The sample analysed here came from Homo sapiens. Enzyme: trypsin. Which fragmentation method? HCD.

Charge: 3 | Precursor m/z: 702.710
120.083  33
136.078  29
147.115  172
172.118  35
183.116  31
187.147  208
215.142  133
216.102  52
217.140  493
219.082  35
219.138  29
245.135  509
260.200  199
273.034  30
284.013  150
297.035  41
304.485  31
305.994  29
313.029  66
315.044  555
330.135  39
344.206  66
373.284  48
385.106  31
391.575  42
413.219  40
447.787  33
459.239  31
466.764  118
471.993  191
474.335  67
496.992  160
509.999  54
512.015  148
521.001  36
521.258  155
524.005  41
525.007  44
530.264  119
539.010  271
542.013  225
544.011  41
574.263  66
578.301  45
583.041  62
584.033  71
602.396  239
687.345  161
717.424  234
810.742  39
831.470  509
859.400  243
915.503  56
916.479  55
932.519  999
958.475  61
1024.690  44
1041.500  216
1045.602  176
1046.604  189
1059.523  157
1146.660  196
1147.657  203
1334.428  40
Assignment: (+42.01)-KSDQKTTESTVTRKTEPK (55%); or other (45%)
Observed mass: 2105.108 Da
Explained peaks: y1 147.12, y16-NH3^2 916.48, y10 1146.66, y10 M+1 1147.66